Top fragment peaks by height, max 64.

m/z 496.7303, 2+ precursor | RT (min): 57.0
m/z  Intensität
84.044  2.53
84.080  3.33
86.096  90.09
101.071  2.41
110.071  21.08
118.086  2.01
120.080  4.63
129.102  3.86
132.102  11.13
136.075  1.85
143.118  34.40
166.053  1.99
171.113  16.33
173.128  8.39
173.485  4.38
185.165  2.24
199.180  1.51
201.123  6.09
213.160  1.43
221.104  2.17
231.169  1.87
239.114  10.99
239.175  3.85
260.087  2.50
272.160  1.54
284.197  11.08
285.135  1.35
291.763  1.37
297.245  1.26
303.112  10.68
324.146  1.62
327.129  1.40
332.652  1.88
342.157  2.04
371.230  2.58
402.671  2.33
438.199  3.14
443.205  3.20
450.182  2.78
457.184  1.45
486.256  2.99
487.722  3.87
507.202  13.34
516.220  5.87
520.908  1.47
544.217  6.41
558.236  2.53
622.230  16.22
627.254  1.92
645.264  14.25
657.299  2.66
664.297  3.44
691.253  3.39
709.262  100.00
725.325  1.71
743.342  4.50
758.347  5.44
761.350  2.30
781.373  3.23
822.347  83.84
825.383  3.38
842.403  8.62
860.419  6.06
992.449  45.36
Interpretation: GLISDGFHM(+15.99), 0.99
Mods: oxidation on M9; Molecular formula: C43H65N11O14S; Theoretical neutral mass: 991.4433 Da; Protein: Proton-coupled zinc antiporter SLC30A5 (SLC30A5, Q8TAD4); Organism: Homo sapiens
Fragment assignments:
y1 +M(+15.99)	166.05
y2 +H	303.11
y3 +F	450.18
y4 +G	507.20
y5 +D	622.23
y6 +S	709.26
y7 +I	822.35
b2 +GL	171.11
b3 +I	284.20
b4 +S	371.23
b5 +D	486.26
y2-CH4SO	239.11
y4-CH4SO	443.21
y6-CH4SO	645.26
y6-H2O	691.25
y7-CH4SO	758.35
y7-H2O^2+	402.67
a2	143.12
precursor-H2O^2+	487.72
precursor	992.45
IS-CO internal	173.13
IS internal	201.12
SDG internal	260.09
FH internal	285.14
GFH internal	342.16
DGFH internal	457.18
L/I immonium	86.10
H immonium	110.07
F immonium	120.08

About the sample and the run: Sample: Homo sapiens. Conditions of this sample: run type: fraction series; strain: SK-N-MC expressing HLA-A*02:01; material: cells; health: Ewing sarcoma; treatment: untreated; extract: HLA class I peptides (bb7.2 immunoprecipitation); fraction: 6. No enzymatic digestion preceded the measurement of these peptides. Data were collected on Orbitrap Fusion.